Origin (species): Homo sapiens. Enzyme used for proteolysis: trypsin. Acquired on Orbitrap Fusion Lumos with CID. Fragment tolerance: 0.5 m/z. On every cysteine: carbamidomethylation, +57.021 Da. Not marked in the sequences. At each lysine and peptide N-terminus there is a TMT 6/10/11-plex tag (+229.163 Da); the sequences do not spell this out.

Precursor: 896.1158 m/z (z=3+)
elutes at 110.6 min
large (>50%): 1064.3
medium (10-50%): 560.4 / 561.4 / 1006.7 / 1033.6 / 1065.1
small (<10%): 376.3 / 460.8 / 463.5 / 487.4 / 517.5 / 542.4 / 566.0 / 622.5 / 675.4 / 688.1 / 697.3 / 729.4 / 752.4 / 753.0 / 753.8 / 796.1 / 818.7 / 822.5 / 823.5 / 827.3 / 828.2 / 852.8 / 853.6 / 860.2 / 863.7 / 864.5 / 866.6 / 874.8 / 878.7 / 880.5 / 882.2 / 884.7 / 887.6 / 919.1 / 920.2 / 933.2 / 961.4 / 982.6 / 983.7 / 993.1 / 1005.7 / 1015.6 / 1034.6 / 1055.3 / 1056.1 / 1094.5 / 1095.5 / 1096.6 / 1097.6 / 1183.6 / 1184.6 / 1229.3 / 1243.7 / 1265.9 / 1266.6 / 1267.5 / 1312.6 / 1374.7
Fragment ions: y1 +K (376.3) | y2 +S (463.5) | y3 +P (560.4) | y4 +D (675.4) | y5 +F (822.5) | y6 +C (982.6) | y7 +N (1096.6) | y8 +S (1183.6) | y9 +E (1312.6) | b6++ (460.8) | b7 +L (1033.6) | b9 +PI (1243.7) | b9++ (622.5) | b10 +M (1374.7) | b10++ (688.1) | b11++ +E (752.4) | b12++ +S (796.1) | b14++ +NC (933.2) | b15++ +F (1006.7) | b16++ +D (1064.3) | b7-H2O (1015.6) | y3 isotope (561.4) | y5 isotope (823.5) | y6 isotope (983.7) | b7 isotope (1034.6) | y7 isotope (1097.6) | y8 isotope (1184.6)
Rank 1: YREANGLPIMESNCFDPSK (confident)
Chemical formula: C111[13C]8H186N28[15N]2O36S2; Calculated mass: 2685.3297 Da; Precursor mass error: -1.5 ppm; Source protein: NADH dehydrogenase [ubiquinone] 1 beta subcomplex subunit 11, mitochondrial (NDUFB11, Q9NX14); Residues: 128-146; Observed mass: 2685.326 Da